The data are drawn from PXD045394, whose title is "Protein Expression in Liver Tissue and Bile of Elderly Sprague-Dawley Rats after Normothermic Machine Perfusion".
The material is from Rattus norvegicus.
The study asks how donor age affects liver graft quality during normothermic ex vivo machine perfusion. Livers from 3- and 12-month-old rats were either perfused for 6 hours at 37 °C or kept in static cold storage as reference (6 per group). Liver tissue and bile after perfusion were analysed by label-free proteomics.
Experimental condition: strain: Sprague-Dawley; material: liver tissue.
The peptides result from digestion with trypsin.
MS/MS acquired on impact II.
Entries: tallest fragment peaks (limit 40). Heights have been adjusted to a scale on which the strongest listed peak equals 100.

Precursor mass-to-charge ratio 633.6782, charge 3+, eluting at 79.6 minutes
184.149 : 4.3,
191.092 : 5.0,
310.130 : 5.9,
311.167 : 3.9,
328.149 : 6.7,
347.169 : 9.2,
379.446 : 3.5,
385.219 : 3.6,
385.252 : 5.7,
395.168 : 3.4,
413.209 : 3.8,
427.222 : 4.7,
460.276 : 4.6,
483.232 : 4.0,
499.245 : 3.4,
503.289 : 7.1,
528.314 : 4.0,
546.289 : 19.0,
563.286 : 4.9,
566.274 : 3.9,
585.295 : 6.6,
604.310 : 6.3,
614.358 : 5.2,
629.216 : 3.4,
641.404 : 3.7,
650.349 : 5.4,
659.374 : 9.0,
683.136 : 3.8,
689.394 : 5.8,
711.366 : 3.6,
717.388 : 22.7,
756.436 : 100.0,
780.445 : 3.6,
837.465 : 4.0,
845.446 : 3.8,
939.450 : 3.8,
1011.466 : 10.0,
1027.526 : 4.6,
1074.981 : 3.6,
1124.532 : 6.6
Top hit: AQFLSGIPETVPLSAVNR (0.90)
Modified residues: none | Calculated monoisotopic mass: 1898.0262 Da | Precursor mass error: -7.0 ppm | Matched intensity: 56% | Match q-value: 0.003 | Cleavage: one end was not made by the enzyme
Assignments: [(328.149, "int(PET)"), (347.169, "b(3)"), (546.289, "y(5)"), (604.310, "b(6)"), (659.374, "y(6)"), (689.394, "a(7)"), (717.388, "b(7)"), (756.436, "y(7)"), (1027.526, "b(10)-NH3")]